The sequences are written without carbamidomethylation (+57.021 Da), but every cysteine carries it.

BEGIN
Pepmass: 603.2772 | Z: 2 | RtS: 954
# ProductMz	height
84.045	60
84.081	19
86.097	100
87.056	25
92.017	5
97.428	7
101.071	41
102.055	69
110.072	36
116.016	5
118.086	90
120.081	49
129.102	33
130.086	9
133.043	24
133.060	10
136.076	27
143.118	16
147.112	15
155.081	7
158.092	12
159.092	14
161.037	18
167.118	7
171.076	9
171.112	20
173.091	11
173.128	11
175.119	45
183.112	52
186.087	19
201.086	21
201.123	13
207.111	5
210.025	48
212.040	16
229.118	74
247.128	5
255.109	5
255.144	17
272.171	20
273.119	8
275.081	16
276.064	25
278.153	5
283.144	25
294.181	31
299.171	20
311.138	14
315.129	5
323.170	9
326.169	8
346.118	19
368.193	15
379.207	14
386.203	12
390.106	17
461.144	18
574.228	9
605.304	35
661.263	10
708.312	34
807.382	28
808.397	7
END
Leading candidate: LGQSLDCNAEV (confident)
Mods: only the fixed ones | Chemical formula: C48H80N14O20S | Precursor mass error: +0.4 ppm | Intensity explained: 44% | Bonds covered: 5 of 10 | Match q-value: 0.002 | Source protein: Kininogen-1 (KNG1, P01042) | Termini: one end was not made by the enzyme | Residues the ladder does not order: L1-G2, L5-A9
Marked peaks: 118.086 -> y1, 247.128 -> y2, 171.112 -> b2, 299.171 -> b3, 386.203 -> b4, 229.118 -> y2-H2O, 574.228 -> y5-H2O, 368.193 -> b4-H2O, 143.118 -> a2, 255.109 -> internal GQS-H2O, 273.119 -> internal GQS, 315.129 -> internal NAE, 346.118 -> internal CNA, 390.106 -> internal DCN, 461.144 -> internal DCNA, 84.045 -> Imm-E-H2O, 86.097 -> Imm-L/I, 87.056 -> Imm-N, 101.071 -> Imm-Q, 102.055 -> Imm-E, 133.043 -> Imm-C(cam)

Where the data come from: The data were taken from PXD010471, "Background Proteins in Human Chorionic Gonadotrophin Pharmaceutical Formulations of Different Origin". The sample analysed here came from Homo sapiens. Digestion of the proteins employed trypsin. Spectra were recorded on Q Exactive using HCD fragmentation.